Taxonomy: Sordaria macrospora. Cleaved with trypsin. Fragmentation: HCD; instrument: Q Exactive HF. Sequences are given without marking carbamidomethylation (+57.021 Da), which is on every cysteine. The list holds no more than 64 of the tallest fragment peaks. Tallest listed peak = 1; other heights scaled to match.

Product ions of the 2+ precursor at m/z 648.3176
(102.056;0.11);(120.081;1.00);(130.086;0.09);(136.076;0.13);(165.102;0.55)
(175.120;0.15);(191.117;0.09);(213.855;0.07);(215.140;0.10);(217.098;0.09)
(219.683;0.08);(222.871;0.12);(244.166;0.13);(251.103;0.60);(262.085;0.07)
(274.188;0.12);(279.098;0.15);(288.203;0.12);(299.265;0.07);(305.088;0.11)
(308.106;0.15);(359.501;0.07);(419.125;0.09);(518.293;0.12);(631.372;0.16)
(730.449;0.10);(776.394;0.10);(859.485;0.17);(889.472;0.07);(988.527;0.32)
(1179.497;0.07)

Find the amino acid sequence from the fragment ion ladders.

The precursor m/z of 648.3176 at charge 2+ translates to a neutral mass of 1294.621 Da.

y ions: C-terminus first, starting mass water plus a proton (19.018):
y1 175.120: +156.102 = R
y2 288.203: +113.083 = L/I
y4 518.293: +230.090 = tentatively E + T, or M + V, order unknown
y5 631.372: +113.079 = L/I
y6 730.449: +99.077 = V
y7 859.485: +129.036 = E
y8 988.527: +129.042 = E
From the final y ion to the whole peptide (MH+): 307.10 = tentatively C(+57.02) + F, order unknown

Result: [gap 307.10]EEVL[gap 230.090]LR, incomplete where a mass is shown. Read L as L or I.

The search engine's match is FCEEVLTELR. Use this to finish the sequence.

- FC(+57.02): calculated 307.099, observed 307.10
- TE: calculated 230.090, observed 230.090
The whole peptide comes to 1294.623 Da, against 1294.621 measured.

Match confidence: firm
Assigned peaks: 175.120 (y1) | 288.203 (y2) | 518.293 (y4) | 631.372 (y5) | 730.449 (y6) | 859.485 (y7) | 988.527 (y8) | 308.106 (b2) | 215.140 (int(LT)) | 419.125 (int(CEE)) | 102.056 (E immonium) | 120.081 (F immonium)